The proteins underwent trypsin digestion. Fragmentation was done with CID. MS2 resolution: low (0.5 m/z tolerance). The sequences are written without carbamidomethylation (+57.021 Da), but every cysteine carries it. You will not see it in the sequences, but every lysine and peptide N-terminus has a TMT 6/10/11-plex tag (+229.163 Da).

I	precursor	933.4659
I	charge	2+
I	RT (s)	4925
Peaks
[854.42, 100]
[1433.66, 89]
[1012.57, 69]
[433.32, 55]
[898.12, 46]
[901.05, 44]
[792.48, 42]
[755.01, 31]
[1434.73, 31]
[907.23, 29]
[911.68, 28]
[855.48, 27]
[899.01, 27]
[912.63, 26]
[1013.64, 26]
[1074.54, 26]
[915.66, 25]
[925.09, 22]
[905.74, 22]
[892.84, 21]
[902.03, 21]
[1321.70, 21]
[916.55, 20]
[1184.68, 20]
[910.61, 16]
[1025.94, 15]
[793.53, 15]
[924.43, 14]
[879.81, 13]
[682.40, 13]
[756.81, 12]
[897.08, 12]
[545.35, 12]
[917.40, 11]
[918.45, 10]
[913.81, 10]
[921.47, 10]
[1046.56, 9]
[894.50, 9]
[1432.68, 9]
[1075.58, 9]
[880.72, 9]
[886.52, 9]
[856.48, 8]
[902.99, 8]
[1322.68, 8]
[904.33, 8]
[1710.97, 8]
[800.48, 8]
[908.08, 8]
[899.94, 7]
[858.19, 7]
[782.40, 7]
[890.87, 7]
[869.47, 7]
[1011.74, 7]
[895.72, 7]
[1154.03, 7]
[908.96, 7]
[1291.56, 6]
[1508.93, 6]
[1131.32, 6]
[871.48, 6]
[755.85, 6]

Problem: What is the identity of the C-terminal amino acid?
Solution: K, lysine.

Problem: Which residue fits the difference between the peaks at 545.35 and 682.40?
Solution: The spacing of 137.05 matches histidine (H), whose residue mass is 137.06.

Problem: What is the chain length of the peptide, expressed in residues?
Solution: Number of residues: 12.

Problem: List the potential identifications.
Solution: WEHGDGYPFDGK, probability 0.99

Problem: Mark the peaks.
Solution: 433.32 [y2] | 545.35 [b2] | 682.40 [b3] | 792.48 [y5] | 793.53 [y5 isotope] | 854.42 [b5] | 855.48 [b5 isotope] | 924.43 [p-H2O++] | 1012.57 [y7] | 1013.64 [y7 isotope] | 1046.56 [a7] | 1074.54 [b7] | 1075.58 [b7 isotope] | 1184.68 [y9] | 1321.70 [y10] | 1322.68 [y10 isotope] | 1432.68 [y11-H2O] | 1433.66 [b10] | 1434.73 [b10 isotope]